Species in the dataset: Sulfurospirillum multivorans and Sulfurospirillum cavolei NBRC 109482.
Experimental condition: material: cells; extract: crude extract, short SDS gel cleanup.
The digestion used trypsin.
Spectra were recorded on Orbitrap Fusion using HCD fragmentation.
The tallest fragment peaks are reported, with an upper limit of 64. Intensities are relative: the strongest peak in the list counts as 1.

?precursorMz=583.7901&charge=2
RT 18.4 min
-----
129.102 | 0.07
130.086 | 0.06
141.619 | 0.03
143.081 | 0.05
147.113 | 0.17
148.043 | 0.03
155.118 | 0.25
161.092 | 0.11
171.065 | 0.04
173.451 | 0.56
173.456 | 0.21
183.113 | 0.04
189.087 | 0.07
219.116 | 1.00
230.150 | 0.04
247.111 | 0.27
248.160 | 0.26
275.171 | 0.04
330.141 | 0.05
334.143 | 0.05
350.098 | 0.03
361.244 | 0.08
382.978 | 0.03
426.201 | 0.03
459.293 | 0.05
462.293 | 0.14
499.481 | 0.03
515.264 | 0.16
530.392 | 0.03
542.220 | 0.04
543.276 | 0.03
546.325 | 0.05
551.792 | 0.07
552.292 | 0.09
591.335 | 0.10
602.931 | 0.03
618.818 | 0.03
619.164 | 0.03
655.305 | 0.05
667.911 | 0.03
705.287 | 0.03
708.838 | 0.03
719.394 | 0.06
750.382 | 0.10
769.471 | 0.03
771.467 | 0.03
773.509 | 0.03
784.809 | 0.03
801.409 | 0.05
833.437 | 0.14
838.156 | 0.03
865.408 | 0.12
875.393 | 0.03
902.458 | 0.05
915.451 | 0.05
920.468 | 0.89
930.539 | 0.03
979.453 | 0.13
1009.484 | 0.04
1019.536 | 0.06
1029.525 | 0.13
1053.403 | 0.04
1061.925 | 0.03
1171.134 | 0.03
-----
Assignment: M[+15.9949]VSNQETITK
Reliability: high, 99%
PTMs: oxidation on M1 | Calculated mass: 1165.5649 Da | Matched intensity: 54% | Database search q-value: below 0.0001 | Protein match: diguanylate cyclase (SMUL_2255, A0AA86DYP5) | Residues: 325-334 | Taxon: Sulfurospirillum multivorans | Precursor neutral mass: 1165.566 Da | Order taken from the database: none
Fragment assignments: 219.116 a2; 920.468 y8; 247.111 b2; 248.160 y2; 147.113 y1; 833.437 y7; 462.293 y4; 591.335 y5; 361.244 y3; 129.102 y1-H2O; 551.792 parent-CH4SO(2+); 1019.536 y9; 130.086 y1-NH3; 719.394 y6; 334.143 b3; 902.458 y8-H2O; 330.141 int. SNQ; 183.113 b2-CH4SO; 230.150 y2-H2O; 705.287 b6